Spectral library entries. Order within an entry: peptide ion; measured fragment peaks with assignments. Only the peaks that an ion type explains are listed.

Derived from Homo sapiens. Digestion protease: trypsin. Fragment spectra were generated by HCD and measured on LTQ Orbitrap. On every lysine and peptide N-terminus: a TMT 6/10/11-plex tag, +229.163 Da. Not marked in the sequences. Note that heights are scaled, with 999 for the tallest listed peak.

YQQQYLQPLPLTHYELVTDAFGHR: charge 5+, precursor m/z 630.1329
110.071	607	imm. H
112.087	47	imm. R-NH3
120.081	703	imm. F
136.076	999	imm. Y
175.119	271	y1
183.149	555	int(PL-CO)
195.088	67	int(GH)
201.124	65	int(VT)
211.144	213	int(PL)
215.140	45	int(LT)
230.170	486	whole tag
239.114	103	int(TH)
242.151	69	int(LQ)
301.130	65	int(HY)
365.239	53	a1
369.200	118	y3
393.234	267	b1
449.251	82	int(PLTH)
516.266	111	y4
521.292	385	b2
531.221	43	int(THYE)
587.305	296	y5
612.313	53	int(PLTHY)
621.357	89	a3
649.350	291	b3
702.333	134	y6
741.358	111	int(PLTHYE)
749.415	81	a4
773.382	59	y13^2+
777.410	505	b4
803.379	279	y7
878.441	108	y15^2+
902.445	127	y8
912.480	69	a5
940.470	192	b5
1015.536	97	y9
1053.558	61	b6
1144.576	156	y10
1307.640	165	y11
1444.694	53	y12
Confidence in the match: confident